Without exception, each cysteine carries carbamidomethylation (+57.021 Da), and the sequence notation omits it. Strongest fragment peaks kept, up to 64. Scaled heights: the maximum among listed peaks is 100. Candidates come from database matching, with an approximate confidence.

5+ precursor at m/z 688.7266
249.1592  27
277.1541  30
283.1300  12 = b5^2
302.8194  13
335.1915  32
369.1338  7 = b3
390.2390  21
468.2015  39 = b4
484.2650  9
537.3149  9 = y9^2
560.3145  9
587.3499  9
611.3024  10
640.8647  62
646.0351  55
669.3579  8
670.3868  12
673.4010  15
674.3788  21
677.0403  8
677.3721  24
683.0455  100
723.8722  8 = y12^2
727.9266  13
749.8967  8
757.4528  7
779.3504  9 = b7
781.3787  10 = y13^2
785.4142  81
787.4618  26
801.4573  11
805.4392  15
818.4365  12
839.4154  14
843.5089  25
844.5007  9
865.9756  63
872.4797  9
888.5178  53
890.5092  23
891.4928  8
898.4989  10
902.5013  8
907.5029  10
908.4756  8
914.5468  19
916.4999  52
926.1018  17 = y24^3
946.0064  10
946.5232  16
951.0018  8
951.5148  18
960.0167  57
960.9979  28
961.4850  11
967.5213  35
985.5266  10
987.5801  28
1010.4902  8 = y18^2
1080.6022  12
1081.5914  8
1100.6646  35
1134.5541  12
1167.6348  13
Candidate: HACVPVDFEEVHVSSNADEEDIRNAIM(+15.99)AIR 90%
Elemental formula: C144H227N43O51S2 | Mass error: +1.0 ppm | Bond coverage: 9 of 29 | Protein match: Isocitrate dehydrogenase [NAD] subunit gamma 1, mitochondrial (Idh3g, P70404) | Species: Mus musculus | Order not shown by the fragments: H1-C3, F8-H12, V13-A17, E19-D21, I22-R30
Probable co-eluting peptide: YILVTGGVISGIGK, charge 2, m/z 688.91; its peaks: b2 277.1541, b3 390.2390, y9 787.4618, y10 888.5178, y11 987.5801, y12 1100.6646

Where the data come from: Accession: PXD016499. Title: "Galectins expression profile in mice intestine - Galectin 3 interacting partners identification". Material from Mus musculus was analysed. Digest: trypsin. The technique used to fragment the peptides was HCD.